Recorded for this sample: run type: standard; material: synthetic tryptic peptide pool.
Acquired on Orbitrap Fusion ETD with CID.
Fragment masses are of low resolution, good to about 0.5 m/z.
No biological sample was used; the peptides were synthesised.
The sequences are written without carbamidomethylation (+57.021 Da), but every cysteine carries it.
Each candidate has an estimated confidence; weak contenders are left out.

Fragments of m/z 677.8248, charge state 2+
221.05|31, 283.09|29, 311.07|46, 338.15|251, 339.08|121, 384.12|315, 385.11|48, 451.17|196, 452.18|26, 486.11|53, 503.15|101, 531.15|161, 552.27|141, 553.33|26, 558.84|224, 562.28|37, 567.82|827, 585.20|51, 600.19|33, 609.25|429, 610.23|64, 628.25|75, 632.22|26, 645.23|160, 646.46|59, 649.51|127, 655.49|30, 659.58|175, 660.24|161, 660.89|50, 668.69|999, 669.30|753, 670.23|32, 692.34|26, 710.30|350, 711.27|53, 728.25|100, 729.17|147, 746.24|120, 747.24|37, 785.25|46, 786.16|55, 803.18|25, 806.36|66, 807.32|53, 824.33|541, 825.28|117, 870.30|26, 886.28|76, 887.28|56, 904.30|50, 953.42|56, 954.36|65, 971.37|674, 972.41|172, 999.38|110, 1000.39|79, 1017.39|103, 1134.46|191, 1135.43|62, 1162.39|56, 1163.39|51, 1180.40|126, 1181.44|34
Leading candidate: GYYFNTGTLYR, 0.99
Bonds covered: 10 of 10 | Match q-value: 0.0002
Identified fragments:
prec-H2O^2+: 668.69
y9^2+: 567.82
y8: 971.37
y7: 824.33
y5: 609.25
y6: 710.30
b3: 384.12
y2: 338.15
y9-H2O^2+: 558.84
y3: 451.17
y9: 1134.46
y8 13C: 972.41
b4: 531.15
b5: 645.23
b6-NH3: 729.17
y4: 552.27
y10^2+: 649.51
b10: 1180.40
b6: 746.24
y7 13C: 825.28
b9-H2O: 999.38
b9: 1017.39
a4: 503.15
b6-H2O: 728.25
b8-H2O: 886.28
b5-NH3: 628.25
y7-H2O: 806.36
y8-NH3: 954.36
y5 13C: 610.23
y9 13C: 1135.43
b10-H2O: 1162.39
y8-H2O: 953.42
b7-NH3: 786.16
y6 13C: 711.27
b8: 904.30
b3 13C: 385.11
b7-H2O: 785.25
b6 13C: 747.24
b10 13C: 1181.44
b2: 221.05
y6-H2O: 692.34
y3 13C: 452.18
y4 13C: 553.33
b7: 803.18